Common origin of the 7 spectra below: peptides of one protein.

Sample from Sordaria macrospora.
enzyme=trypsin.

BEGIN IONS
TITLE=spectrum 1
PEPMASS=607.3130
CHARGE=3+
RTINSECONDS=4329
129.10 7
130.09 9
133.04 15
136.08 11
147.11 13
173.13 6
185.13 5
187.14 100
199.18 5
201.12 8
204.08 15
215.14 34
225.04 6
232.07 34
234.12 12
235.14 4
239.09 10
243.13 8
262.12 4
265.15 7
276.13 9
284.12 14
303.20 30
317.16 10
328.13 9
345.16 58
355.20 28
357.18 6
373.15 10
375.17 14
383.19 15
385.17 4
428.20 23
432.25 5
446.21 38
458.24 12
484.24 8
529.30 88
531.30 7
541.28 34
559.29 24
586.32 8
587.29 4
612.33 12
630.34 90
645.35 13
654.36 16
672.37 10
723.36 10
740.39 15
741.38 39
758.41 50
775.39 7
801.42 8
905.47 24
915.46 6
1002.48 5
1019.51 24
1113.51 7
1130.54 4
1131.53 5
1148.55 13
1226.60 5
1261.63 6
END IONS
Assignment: TIC(cam)AILENFQTPEGVK
Match confidence: firm
Other possibilities: none
Ions assigned:
129.10,y1-H2O
130.09,y1-NH3
133.04,imm(C(cam))
147.11,y1
185.13,int(AI)
187.14,a2
204.08,int(C(cam)A-CO)
215.14,b2
232.07,int(C(cam)A)
234.12,int(NF-CO)
243.13,int(LE)
262.12,int(NF)
265.15,y5²⁺
276.13,int(FQ)
284.12,int(PEG)
303.20,y3
345.16,int(IC(cam)A)
357.18,int(LEN)
375.17,b3
383.19,int(PEGV)
385.17,int(TPEG)
428.20,b4-H2O
432.25,y4
446.21,b4
458.24,int(IC(cam)AI)
529.30,y5
531.30,a5
541.28,b5-H2O
559.29,b5
612.33,y6-H2O
630.34,y6
654.36,b6-H2O
672.37,b6
740.39,y7-H2O
741.38,y7-NH3
758.41,y7
801.42,b7
905.47,y8
915.46,b8
1002.48,y9-NH3
1019.51,y9
1130.54,y10-H2O
1131.53,y10-NH3
1148.55,y10
1261.63,y11

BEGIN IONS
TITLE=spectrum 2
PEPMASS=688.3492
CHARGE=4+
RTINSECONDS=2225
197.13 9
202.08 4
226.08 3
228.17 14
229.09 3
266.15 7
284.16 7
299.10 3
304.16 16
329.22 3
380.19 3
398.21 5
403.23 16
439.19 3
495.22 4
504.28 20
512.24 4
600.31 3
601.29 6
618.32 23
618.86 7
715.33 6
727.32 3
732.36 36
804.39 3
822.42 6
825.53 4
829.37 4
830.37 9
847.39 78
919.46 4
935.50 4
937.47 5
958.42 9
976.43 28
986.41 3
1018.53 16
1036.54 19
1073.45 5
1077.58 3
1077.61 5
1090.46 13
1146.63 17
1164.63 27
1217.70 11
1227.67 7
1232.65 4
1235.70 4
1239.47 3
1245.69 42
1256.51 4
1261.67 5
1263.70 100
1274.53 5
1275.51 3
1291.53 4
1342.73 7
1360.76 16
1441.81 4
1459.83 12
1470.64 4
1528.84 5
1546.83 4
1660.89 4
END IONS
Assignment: VKTIGNLVHDSVPVSNNEDNNTVER
Match confidence: firm
Other possibilities: none
Ions assigned:
197.13,int(VP)
202.08,int(SN)
228.17,b2
229.09,int(NN)
266.15,int(SVP-H2O)
284.16,int(SVP)
304.16,y2
329.22,b3
398.21,int(PVSN)
403.23,y3
439.19,int(VHDS)
504.28,y4
512.24,int(PVSNN)
600.31,y5-H2O
601.29,y5-NH3
618.32,y5
715.33,y6-NH3
732.36,y6
825.53,b8
829.37,y7-H2O
830.37,y7-NH3
847.39,y7
958.42,y8-H2O
976.43,y8
1073.45,y9-NH3
1077.61,b10
1090.46,y9
1146.63,b11-H2O
1164.63,b11
1245.69,b12-H2O
1263.70,b12
1274.53,y11-NH3
1342.73,b13-H2O
1360.76,b13
1441.81,b14-H2O
1459.83,b14
1470.64,y13-NH3
1528.84,b15-H2O
1660.89,b16

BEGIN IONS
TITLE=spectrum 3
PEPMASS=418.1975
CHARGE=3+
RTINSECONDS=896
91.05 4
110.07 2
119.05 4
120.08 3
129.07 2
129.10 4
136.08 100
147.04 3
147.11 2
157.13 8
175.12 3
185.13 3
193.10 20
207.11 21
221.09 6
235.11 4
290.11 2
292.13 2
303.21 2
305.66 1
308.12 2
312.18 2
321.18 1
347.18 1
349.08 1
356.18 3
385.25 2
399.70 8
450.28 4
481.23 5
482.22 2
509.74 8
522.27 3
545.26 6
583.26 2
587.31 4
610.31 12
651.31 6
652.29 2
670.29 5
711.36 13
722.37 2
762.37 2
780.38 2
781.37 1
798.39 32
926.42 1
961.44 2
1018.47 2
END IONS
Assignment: YAGYSTC(cam)FRK
Match confidence: firm
Other possibilities: none
Ions assigned:
120.08,imm(F)
129.07,int(AG)
129.10,y1-H2O
136.08,imm(Y)
147.11,y1
193.10,int(GY-CO)
207.11,a2
221.09,int(GY)
235.11,b2
290.11,int(GYS-H2O)
292.13,b3
303.21,y2
305.66,y4²⁺
308.12,int(GYS)
347.18,y5-H2O²⁺
356.18,y5²⁺
399.70,y6²⁺
450.28,y3
481.23,y7²⁺
509.74,y8²⁺
545.26,y9²⁺
610.31,y4
711.36,y5
780.38,y6-H2O
781.37,y6-NH3
798.39,y6
1018.47,y8

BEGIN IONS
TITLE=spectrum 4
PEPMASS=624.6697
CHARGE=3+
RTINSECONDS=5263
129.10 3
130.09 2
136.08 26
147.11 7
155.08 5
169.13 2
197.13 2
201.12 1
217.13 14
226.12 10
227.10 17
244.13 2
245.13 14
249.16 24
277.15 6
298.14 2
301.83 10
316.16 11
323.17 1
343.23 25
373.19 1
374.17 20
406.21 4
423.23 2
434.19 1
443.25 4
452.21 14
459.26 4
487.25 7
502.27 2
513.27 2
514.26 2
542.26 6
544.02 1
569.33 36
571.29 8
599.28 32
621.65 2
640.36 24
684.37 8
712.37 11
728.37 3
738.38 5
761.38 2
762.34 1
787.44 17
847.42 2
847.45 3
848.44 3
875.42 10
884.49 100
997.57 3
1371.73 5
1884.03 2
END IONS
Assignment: YLPGAPEFIPFAPEPVK
Match confidence: firm
Other possibilities: none
Ions assigned:
130.09,y1-NH3
136.08,imm(Y)
147.11,y1
155.08,int(PG)
169.13,int(PV-CO)
197.13,int(PV)
217.13,int(PF-CO)
226.12,int(PGA)
227.10,int(PE)
245.13,int(PF)
249.16,a2
277.15,b2
298.14,int(APE)
316.16,int(PFA)
323.17,int(PGAP)
343.23,y3
374.17,int(PEF)
423.23,int(PEPV)
452.21,int(PGAPE)
487.25,int(PEFI)
502.27,b5
542.26,int(PFAPE)
569.33,y5
599.28,int(PGAPEF)
640.36,y6
728.37,b7
787.44,y7
875.42,b8
884.49,y8
997.57,y9

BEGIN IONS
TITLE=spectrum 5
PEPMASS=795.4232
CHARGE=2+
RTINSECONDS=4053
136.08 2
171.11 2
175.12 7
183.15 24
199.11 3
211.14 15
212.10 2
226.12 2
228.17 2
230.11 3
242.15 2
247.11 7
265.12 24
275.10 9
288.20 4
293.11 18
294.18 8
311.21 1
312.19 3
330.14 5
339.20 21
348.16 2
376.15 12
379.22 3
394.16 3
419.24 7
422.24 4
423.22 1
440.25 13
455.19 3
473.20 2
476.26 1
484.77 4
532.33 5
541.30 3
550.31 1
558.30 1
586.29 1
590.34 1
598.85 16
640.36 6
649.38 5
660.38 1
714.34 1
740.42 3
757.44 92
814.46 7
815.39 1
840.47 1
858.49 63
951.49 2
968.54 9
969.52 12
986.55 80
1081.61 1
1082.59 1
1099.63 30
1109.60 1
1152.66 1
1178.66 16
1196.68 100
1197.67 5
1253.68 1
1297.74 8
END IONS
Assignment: EYTPLQTPQLMLR
Match confidence: firm
Other possibilities: none
Ions assigned:
136.08,imm(Y)
171.11,int(TP-CO)
175.12,y1
183.15,int(PL-CO)
199.11,int(TP)
211.14,int(PL)
212.10,int(QT-H2O)
226.12,int(PQ)
230.11,int(QT)
242.15,int(LQ)
265.12,a2
275.10,b2-H2O
288.20,y2
293.11,b2
294.18,int(TPL-H2O)
312.19,int(TPL)
339.20,int(PLQ)
376.15,b3-H2O
379.22,y6²⁺
394.16,b3
419.24,y3
440.25,int(TPLQ)
473.20,b4-H2O
484.77,y8-H2O²⁺
532.33,y4
550.31,y9²⁺
586.29,b5-H2O
590.34,y10-NH3²⁺
598.85,y10²⁺
640.36,y11-H2O²⁺
649.38,y11²⁺
660.38,y5
714.34,b6-H2O
740.42,y6-NH3
757.44,y6
815.39,b7-H2O
840.47,y7-H2O
858.49,y7
968.54,y8-H2O
969.52,y8-NH3
986.55,y8
1081.61,y9-H2O
1082.59,y9-NH3
1099.63,y9
1178.66,y10-H2O
1196.68,y10
1297.74,y11

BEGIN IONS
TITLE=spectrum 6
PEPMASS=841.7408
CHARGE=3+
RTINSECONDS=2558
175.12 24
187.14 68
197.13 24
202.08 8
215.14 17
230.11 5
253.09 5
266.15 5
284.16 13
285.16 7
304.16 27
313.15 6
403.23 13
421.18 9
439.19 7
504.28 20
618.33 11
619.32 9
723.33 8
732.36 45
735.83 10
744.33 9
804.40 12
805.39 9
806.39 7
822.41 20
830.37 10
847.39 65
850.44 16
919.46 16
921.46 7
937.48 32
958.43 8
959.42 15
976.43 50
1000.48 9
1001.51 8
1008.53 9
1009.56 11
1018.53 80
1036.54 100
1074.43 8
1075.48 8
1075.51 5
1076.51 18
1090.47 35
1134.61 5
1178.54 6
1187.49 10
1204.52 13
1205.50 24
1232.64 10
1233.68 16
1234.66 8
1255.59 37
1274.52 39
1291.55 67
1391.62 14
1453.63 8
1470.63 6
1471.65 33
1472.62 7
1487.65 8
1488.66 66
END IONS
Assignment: TIGNLVHDSVPVSNNEDNNTVER
Match confidence: firm
Other possibilities: none
Ions assigned:
175.12,y1
187.14,a2
197.13,b2-H2O
202.08,int(SN)
215.14,b2
253.09,int(HD)
266.15,int(SVP-H2O)
284.16,int(SVP)
304.16,y2
403.23,y3
439.19,int(VHDS)
504.28,y4
618.33,y5
732.36,y6
735.83,y13-NH3²⁺
744.33,y13²⁺
830.37,y7-NH3
847.39,y7
850.44,b8
919.46,b9-H2O
937.48,b9
958.43,y8-H2O
959.42,y8-NH3
976.43,y8
1018.53,b10-H2O
1036.54,b10
1090.47,y9
1187.49,y10-NH3
1204.52,y10
1232.64,b12
1274.52,y11-NH3
1291.55,y11
1470.63,y13-NH3
1487.65,y13

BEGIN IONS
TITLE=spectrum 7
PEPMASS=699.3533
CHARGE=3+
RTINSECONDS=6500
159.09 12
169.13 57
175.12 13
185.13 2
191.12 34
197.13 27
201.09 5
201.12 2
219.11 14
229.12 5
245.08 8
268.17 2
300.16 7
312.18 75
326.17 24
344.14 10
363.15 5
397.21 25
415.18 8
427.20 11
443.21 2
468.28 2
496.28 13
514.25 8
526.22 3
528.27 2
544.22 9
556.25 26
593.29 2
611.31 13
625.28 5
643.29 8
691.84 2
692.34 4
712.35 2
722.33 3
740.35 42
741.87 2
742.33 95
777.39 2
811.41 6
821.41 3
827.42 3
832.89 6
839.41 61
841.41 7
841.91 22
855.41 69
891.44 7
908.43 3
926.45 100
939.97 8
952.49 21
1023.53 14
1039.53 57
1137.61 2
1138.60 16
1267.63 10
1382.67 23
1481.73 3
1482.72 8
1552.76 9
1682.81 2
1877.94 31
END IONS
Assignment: FAPVEAVDEVIALWEDHR
Match confidence: firm
Other possibilities: none
Ions assigned:
159.09,imm(W)
169.13,int(PV-CO)
175.12,y1
185.13,int(IA)
191.12,a2
197.13,int(PV)
201.09,int(EA)
201.12,int(VE-CO)
219.11,b2
229.12,int(VE)
245.08,int(DE)
268.17,int(APV)
300.16,int(VEA)
312.18,y2
326.17,int(PVE)
344.14,int(VDE)
363.15,y5-NH3²⁺
397.21,int(APVE)
415.18,int(EAVD)
427.20,y3
443.21,int(VDEV)
496.28,int(PVEAV)
556.25,y4
611.31,int(PVEAVD)
691.84,y11²⁺
742.33,y5
832.89,y14-NH3²⁺
841.41,y14²⁺
855.41,y6
908.43,y7-H2O
926.45,y7
1039.53,y8
1138.60,y9
1267.63,y10
1382.67,y11
1481.73,y12
1552.76,y13
1877.94,y16

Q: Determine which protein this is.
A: serine--tRNA ligase (SMACR_07013, A0A8S8ZA81).

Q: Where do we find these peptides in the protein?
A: FAPVEAVDEVIALWEDHR (51-68), VKTIGNLVHDSVPVSNNEDNNTVER (117-141), TIGNLVHDSVPVSNNEDNNTVER (119-141), EYTPLQTPQLMLR (207-219), YAGYSTCFRK (273-282), TICAILENFQTPEGVK (413-428), YLPGAPEFIPFAPEPVK (436-452).

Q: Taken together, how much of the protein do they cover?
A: In residues: 99 of 477, or 21%.